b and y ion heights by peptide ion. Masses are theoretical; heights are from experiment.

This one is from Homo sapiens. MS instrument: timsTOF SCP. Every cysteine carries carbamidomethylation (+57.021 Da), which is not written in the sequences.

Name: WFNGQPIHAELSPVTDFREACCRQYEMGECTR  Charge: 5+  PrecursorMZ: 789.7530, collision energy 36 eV
(334.155, 380) "b2"
(436.197, 297) "y3"
(448.198, 535) "b3"
(505.219, 488) "b4"
(590.780, 999) "b10 2+"
(622.261, 357) "y5"
(633.278, 464) "b5"
(647.322, 642) "b11 2+"
(665.287, 654) "y10 2+"
(730.331, 595) "b6"
(753.302, 773) "y6"
(860.837, 630) "y13 2+"
(882.344, 595) "y7"
(1048.521, 547) "b18 2+"

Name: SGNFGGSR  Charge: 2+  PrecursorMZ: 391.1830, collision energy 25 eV
(262.151, 293) "y2"
(319.172, 322) "y3"
(376.194, 999) "y4"
(406.172, 256) "b4"
(523.262, 330) "y5"
(637.305, 83) "y6"
(694.327, 219) "y7"

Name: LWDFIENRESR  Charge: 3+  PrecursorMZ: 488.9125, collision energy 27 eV
(262.151, 353) "y2"
(331.172, 529) "y5 2+"
(391.194, 448) "y3"
(415.198, 353) "b3"
(452.236, 800) "y7 2+"
(525.770, 852) "y8 2+"
(562.266, 433) "b4"
(583.283, 933) "y9 2+"
(661.338, 206) "y5"
(676.323, 999) "y10 2+"
(790.380, 441) "y6"

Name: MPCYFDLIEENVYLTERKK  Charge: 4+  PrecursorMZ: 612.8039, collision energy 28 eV
(431.309, 342) "y3"
(552.195, 206) "b4"
(575.833, 309) "y9 2+"
(640.354, 412) "y10 2+"
(661.399, 541) "y5"
(699.263, 490) "b5"
(704.875, 999) "y11 2+"
(774.483, 503) "y6"
(814.290, 309) "b6"
(927.374, 142) "b7"
(937.547, 264) "y7"

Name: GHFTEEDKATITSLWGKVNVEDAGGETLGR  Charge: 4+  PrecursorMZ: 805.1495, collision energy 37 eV
(316.672, 256) "y6 2+"
(342.156, 460) "b3"
(345.224, 311) "y3"
(380.701, 275) "y8 2+"
(438.215, 268) "y9 2+"
(443.204, 397) "b4"
(446.272, 433) "y4"
(472.709, 205) "b8 2+"
(502.736, 299) "y10 2+"
(508.228, 500) "b9 2+"
(558.751, 440) "b10 2+"
(572.246, 322) "b5"
(575.315, 98) "y5"
(609.292, 319) "y12 2+"
(615.293, 464) "b11 2+"
(632.336, 342) "y6"
(658.826, 165) "y13 2+"
(665.817, 401) "b12 2+"
(689.358, 240) "y7"
(701.289, 385) "b6"
(709.333, 346) "b13 2+"
(722.873, 385) "y14 2+"
(751.384, 488) "y15 2+"
(760.395, 704) "y8"
(765.875, 413) "b14 2+"
(816.316, 417) "b7"
(844.424, 260) "y16 2+"
(858.915, 39) "b15 2+"
(875.422, 999) "y9"
(887.426, 212) "b16 2+"
(900.966, 263) "y17 2+"
(944.411, 87) "b8"
(944.482, 531) "y18 2+"
(995.005, 503) "y19 2+"
(1001.007, 208) "b18 2+"
(1004.464, 511) "y10"
(1015.448, 90) "b9"
(1051.547, 240) "y20 2+"
(1058.029, 145) "b19 2+"
(1102.071, 224) "y21 2+"
(1103.533, 161) "y11"
(1107.563, 378) "b20 2+"
(1116.496, 83) "b10"
(1137.590, 232) "y22 2+"
(1217.576, 114) "y12"
(1229.598, 71) "b22 2+"

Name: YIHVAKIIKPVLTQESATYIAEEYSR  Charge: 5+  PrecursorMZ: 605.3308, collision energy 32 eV
(262.151, 691) "y2"
(277.155, 457) "b2"
(414.214, 776) "b3"
(425.214, 839) "y3"
(434.214, 521) "y7 2+"
(513.282, 383) "b4"
(533.842, 797) "b9 2+"
(554.257, 999) "y4"
(584.319, 701) "b5"
(683.299, 967) "y5"
(712.414, 298) "b6"
(738.969, 723) "b13 2+"
(754.337, 531) "y6"
(802.998, 659) "b14 2+"
(825.498, 946) "b7"
(867.421, 138) "y7"
(867.519, 542) "b15 2+"
(938.582, 500) "b8"
(1030.484, 468) "y8"
(1066.677, 213) "b9"

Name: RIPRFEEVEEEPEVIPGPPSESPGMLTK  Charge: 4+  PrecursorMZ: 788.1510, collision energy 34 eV
(361.245, 212) "y3"
(367.245, 92) "b3"
(400.232, 160) "b6 2+"
(464.754, 240) "b7 2+"
(514.288, 175) "b8 2+"
(523.763, 32) "y10 2+"
(572.289, 420) "y11 2+"
(578.809, 155) "b9 2+"
(600.800, 150) "y12 2+"
(643.330, 202) "b10 2+"
(646.359, 165) "y6"
(649.326, 999) "y13 2+"
(705.869, 145) "y14 2+"
(707.852, 365) "b11 2+"
(733.391, 205) "y7"
(756.378, 227) "b12 2+"
(820.899, 507) "b13 2+"
(862.434, 117) "y8"
(870.434, 342) "b14 2+"
(926.976, 217) "b15 2+"
(928.500, 115) "b7"
(949.466, 22) "y9"
(1004.013, 147) "b17 2+"
(1046.519, 197) "y10"
(1143.571, 190) "y11"
(1144.582, 75) "b20 2+"
(1200.593, 127) "y12"
(1297.646, 115) "y13"

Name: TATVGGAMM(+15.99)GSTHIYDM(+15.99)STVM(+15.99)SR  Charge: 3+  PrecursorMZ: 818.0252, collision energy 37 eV
(274.140, 977) "b3"
(373.208, 666) "b4"
(409.186, 366) "y3"
(430.230, 266) "b5"
(508.255, 999) "y4"
(609.302, 455) "y5"
(686.305, 289) "y11 2+"
(736.829, 833) "y12 2+"
(780.345, 555) "y13 2+"
(808.856, 744) "y14 2+"
(843.370, 311) "y7"
(882.373, 455) "y15 2+"
(947.894, 633) "y16 2+"
(958.397, 300) "y8"
(1011.923, 688) "y18 2+"
(1040.434, 710) "y19 2+"
(1089.968, 266) "y20 2+"
(1140.492, 488) "y21 2+"
(1218.524, 355) "b13"